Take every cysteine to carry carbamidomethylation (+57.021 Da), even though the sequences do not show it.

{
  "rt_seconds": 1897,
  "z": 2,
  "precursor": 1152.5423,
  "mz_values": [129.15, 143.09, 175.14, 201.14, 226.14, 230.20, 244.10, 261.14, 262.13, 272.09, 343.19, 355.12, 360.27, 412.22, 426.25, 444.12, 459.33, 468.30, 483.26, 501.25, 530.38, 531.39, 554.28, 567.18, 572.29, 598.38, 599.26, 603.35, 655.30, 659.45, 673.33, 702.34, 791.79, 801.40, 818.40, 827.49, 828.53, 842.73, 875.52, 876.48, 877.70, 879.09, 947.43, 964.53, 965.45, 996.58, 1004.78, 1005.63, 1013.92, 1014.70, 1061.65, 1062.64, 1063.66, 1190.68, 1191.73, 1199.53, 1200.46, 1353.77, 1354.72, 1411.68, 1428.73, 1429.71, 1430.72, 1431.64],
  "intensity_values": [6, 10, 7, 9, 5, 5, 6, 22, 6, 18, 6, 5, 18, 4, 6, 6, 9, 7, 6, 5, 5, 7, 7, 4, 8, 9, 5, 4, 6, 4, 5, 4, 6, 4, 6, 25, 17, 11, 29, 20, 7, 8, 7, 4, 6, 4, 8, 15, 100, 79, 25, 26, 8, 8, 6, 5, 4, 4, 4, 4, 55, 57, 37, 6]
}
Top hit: (+42.01)-MDADPTSDDAASDGEKRLVIR [0.90]
Modifications: acetylation on the N-terminus | Calculated mass: 2303.0700 Da | Error: +0.0 ppm | Cleavages seen: 6 of 20 | Source protein: Peptidyl-tRNA hydrolase (MSMEI_2122, I7FZI2) | Location: 1-21 | Taxon: Mycolicibacterium smegmatis
Peaks accounted for: 1429.71 [y13]; 1430.72 [y13 M+1]; 875.52 [b8]; 1061.65 [b10]; 261.14 [a2]; 876.48 [b8 M+1]; 360.27 [b3]; 272.09 [b2-NH3]; 572.29 [b5]; 175.14 [y1]; 554.28 [b5-H2O]; 655.30 [b6-H2O]; 673.33 [b6]

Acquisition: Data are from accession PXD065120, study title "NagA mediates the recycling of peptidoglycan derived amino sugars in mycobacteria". Sample from Mycolicibacterium smegmatis. The sample: material: whole cells; medium: Middlebrook 7H9; time: mid-exponential phase (OD600 0.8); genotype: nagA deletion mutant. Cleavage enzyme: trypsin. Instrument: Orbitrap Fusion. Fragment masses are of low resolution, good to about 0.5 m/z.